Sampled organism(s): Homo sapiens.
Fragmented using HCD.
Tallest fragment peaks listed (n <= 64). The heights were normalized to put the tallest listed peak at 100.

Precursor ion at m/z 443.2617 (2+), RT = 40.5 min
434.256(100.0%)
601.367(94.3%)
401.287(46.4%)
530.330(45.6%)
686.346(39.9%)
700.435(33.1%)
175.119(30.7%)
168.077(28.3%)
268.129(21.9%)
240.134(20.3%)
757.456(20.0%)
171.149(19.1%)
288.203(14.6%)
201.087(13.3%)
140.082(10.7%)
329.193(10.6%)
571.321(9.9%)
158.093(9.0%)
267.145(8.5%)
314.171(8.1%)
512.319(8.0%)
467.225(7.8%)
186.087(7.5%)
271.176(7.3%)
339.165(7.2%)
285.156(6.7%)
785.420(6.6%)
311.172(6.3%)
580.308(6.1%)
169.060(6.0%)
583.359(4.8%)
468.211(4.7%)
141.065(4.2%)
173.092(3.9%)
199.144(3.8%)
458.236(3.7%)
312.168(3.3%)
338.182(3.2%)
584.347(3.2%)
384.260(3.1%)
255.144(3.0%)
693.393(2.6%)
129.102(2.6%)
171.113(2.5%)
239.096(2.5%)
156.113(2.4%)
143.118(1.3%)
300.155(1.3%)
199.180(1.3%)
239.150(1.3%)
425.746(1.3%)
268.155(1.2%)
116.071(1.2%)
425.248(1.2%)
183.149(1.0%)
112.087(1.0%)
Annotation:
* 175.119 = y(1) +R
* 288.203 = y(2) +L
* 401.287 = y(3) +L
* 530.330 = y(4) +E
* 601.367 = y(5) +A
* 700.435 = y(6) +V
* 757.456 = y(7) +G
* 186.087 = b(2) +QG
* 285.156 = b(3) +V
* 271.176 = y(2)-17
* 384.260 = y(3)-17
* 512.319 = y(4)-18
* 583.359 = y(5)-18
* 168.077 = b(2)-18
* 169.060 = b(2)-17
* 267.145 = b(3)-18
* 268.129 = b(3)-17
* 338.182 = b(4)-18
* 339.165 = b(4)-17
* 467.225 = b(5)-18
* 468.211 = b(5)-17
* 580.308 = b(6)-18
* 693.393 = b(7)-18
* 158.093 = a(2)
* 434.256 = precursor-18^2
* 143.118 = int. VA-28
* 171.113 = int. VA
* 173.092 = int. AE-28
* 201.087 = int. AE
* 300.155 = int. VAE
* 314.171 = int. AEL
* 112.087 = immonium R-17
Proposed peptides:
#1 QGVAELLR	confident
Molecular formula: C38H68N12O12
Calculated mass: 884.5080 Da
Intensity explained: 78%
Bond coverage: 7 of 7
Protein's organism: Homo sapiens
Observed mass: 884.509 Da
Residues the ladder does not order: none